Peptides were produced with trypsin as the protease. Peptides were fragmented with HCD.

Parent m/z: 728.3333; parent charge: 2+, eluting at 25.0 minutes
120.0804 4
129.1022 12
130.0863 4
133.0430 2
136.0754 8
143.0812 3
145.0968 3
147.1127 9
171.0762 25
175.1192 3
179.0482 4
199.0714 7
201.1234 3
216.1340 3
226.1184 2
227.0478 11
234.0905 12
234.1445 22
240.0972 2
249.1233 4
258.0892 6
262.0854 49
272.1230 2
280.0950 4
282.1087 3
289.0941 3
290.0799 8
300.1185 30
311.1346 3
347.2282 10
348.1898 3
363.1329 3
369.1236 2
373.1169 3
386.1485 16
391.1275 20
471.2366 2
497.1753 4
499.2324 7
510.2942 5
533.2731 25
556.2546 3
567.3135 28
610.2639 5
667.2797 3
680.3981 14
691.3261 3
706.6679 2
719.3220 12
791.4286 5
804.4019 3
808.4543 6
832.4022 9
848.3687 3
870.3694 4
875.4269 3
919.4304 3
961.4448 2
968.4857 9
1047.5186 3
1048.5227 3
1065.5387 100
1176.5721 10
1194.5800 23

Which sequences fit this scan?
1) TC[Carbamidomethyl]EPC[Carbamidomethyl]QIGYISK (0.99)

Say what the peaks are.
1065.54 y9
262.09 b2
567.31 y5
533.27 y9²⁺
1194.58 y10
234.14 y2
391.13 b3
386.15 internal PC[Carbamidomethyl]Q
680.40 y6
129.10 y1-H2O
234.09 a2
719.32 precursor-H2O²⁺
347.23 y3
1176.57 y10-H2O
968.49 y8
147.11 y1
290.08 internal C[Carbamidomethyl]E
136.08 Imm-Y
499.23 internal PC[Carbamidomethyl]QI
808.45 y7
258.09 internal PC[Carbamidomethyl]
510.29 y4
791.43 y7-NH3
130.09 y1-NH3
216.13 y2-H2O
373.12 b3-H2O
1048.52 y9-H2O iso1
289.09 internal C[Carbamidomethyl]Q
363.13 a3
556.25 internal PC[Carbamidomethyl]QIG
201.12 internal IS
1047.52 y9-H2O
133.04 Imm-C(cam)

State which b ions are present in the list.
b2 and b3.